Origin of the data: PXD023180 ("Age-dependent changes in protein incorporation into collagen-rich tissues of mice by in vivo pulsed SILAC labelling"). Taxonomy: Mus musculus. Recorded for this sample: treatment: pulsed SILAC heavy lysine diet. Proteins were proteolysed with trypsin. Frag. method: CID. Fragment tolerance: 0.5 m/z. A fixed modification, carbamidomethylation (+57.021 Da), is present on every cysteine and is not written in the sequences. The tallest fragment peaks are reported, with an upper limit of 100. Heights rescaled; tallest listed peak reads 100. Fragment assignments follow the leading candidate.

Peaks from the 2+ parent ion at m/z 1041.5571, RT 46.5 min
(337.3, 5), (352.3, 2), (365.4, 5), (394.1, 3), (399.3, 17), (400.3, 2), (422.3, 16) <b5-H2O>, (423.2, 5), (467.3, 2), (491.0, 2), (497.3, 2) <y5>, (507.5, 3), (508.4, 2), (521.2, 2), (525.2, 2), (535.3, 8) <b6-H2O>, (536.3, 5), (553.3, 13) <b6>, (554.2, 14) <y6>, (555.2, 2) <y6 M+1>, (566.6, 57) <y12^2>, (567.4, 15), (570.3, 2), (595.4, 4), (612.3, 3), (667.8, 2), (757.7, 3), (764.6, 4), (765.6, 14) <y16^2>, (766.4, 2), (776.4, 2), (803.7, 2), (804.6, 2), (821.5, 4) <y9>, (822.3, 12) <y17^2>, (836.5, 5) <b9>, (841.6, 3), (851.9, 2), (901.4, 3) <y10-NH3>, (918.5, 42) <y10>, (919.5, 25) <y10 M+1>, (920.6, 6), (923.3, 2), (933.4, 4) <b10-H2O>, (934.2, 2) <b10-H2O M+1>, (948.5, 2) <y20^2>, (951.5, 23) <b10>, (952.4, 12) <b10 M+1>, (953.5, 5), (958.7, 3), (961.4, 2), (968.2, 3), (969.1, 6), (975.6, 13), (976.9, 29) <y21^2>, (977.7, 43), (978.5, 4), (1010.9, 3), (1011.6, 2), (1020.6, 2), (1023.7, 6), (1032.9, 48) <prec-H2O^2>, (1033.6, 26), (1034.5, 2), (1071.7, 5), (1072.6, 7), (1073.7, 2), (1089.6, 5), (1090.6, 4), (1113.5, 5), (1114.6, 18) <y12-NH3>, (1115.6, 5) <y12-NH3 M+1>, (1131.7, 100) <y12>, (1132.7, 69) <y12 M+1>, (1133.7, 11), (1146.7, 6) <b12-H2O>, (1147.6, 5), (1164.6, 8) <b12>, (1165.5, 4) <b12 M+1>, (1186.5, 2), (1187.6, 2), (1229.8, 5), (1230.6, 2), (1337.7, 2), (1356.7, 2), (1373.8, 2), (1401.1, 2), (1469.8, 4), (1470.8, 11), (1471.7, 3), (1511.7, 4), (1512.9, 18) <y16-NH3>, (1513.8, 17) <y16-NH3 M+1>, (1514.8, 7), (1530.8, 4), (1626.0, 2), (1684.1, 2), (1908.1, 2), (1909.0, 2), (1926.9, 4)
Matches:
1) EGPVGLP[Oxidation]GIDGRPGPIGPAGPR 0.75
Observed mass: 2081.100 Da